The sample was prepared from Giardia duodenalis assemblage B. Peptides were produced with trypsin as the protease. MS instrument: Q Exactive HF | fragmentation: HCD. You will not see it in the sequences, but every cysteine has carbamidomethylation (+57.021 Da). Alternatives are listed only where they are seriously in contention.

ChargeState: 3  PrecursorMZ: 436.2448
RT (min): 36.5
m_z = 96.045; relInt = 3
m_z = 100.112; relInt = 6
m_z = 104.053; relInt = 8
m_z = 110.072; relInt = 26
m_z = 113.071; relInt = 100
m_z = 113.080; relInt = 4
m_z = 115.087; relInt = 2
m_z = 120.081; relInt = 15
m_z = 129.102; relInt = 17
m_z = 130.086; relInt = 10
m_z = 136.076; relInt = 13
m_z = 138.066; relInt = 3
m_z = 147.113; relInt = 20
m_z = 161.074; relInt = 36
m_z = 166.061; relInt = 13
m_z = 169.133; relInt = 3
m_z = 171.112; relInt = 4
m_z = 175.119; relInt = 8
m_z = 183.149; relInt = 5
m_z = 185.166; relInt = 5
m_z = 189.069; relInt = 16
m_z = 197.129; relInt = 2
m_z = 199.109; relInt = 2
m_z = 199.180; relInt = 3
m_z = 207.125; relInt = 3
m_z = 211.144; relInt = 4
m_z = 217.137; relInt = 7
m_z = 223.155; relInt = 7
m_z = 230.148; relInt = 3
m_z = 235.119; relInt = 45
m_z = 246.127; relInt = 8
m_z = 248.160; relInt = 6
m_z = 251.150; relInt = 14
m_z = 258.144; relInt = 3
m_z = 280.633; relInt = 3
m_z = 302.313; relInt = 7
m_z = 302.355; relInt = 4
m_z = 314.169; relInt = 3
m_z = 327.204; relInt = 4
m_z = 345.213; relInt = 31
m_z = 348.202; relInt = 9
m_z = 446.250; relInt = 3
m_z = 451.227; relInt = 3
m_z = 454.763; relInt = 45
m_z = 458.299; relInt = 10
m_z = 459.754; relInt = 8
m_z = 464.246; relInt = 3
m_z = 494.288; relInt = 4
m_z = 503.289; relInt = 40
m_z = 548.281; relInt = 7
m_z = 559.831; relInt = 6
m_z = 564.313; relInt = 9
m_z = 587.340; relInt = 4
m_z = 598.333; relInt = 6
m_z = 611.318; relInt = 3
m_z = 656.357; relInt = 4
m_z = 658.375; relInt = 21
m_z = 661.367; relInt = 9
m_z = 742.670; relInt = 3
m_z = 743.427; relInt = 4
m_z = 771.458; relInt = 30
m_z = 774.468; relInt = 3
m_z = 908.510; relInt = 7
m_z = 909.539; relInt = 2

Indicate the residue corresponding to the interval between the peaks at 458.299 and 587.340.
The residue matching the gap of 129.041 is glutamate (E), residue mass 129.043.

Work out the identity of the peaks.
147.113 is y1 | 248.160 is y2 | 345.213 is y3 | 458.299 is y4 | 587.340 is y5 | 658.375 is y6 | 771.458 is y7 | 908.510 is y8 | 454.763 is y8^2+ | 503.289 is y9^2+ | 559.831 is y10^2+ | 189.069 is b2 | 129.102 is y1-H2O | 130.086 is y1-NH3 | 230.148 is y2-H2O | 327.204 is y3-H2O | 446.250 is y8-NH3^2+ | 494.288 is y9-H2O^2+ | 161.074 is a2 | 171.112 is int(PT-CO) | 183.149 is int(IP-CO) | 199.109 is int(PT) | 207.125 is int(PH-CO) | 211.144 is int(IP) | 223.155 is int(HL-CO) | 235.119 is int(PH) | 251.150 is int(HL) | 314.169 is int(LAE) | 348.202 is int(IPH) | 451.227 is int(HLAE) | 548.281 is int(PHLAE) | 661.367 is int(PHLAEL) | 104.053 is Imm-M | 110.072 is Imm-H

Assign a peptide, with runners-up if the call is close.
GMIPHLAELPTK, near certain